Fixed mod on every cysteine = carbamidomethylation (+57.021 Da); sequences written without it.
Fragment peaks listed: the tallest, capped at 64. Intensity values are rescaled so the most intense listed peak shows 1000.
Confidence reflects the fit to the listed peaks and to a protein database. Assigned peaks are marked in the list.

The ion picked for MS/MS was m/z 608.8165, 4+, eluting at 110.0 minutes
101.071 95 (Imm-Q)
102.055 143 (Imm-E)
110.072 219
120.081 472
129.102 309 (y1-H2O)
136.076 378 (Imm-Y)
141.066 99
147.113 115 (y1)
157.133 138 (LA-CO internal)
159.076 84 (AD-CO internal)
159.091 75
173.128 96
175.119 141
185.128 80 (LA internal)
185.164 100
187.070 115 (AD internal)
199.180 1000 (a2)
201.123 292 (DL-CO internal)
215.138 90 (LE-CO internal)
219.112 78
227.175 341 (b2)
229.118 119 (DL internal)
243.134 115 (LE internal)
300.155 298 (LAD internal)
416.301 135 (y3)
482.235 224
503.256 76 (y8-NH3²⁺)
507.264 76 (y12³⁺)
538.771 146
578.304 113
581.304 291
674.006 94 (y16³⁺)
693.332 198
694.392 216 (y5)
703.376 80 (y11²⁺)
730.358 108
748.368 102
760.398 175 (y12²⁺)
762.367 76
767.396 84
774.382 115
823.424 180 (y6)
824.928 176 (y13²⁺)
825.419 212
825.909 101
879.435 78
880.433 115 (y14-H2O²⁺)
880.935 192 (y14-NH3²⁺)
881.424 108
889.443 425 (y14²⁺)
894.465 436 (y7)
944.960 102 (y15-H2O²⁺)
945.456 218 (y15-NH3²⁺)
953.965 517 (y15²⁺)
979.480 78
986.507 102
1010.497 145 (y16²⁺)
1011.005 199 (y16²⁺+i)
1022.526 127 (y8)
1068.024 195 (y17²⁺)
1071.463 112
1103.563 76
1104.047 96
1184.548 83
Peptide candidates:
1) ILADLEEENRNLQAEYDRLK 99%
Modifications: none | Elemental formula: C104H170N30O37 | Calculated mass: 2431.2343 Da | Error: +1.1 ppm | Source protein: Dystrophin (Dmd, P11531) | Observed mass: 2431.237 Da

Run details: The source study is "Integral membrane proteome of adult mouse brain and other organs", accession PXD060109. Organism(s): Mus musculus. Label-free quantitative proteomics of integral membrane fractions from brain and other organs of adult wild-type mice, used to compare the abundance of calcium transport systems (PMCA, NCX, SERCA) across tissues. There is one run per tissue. Sample conditions: genotype: wild type; material: lung; extract: integral membrane fraction (carbonate-extracted); time: adult. The peptides come from proteins digested with trypsin.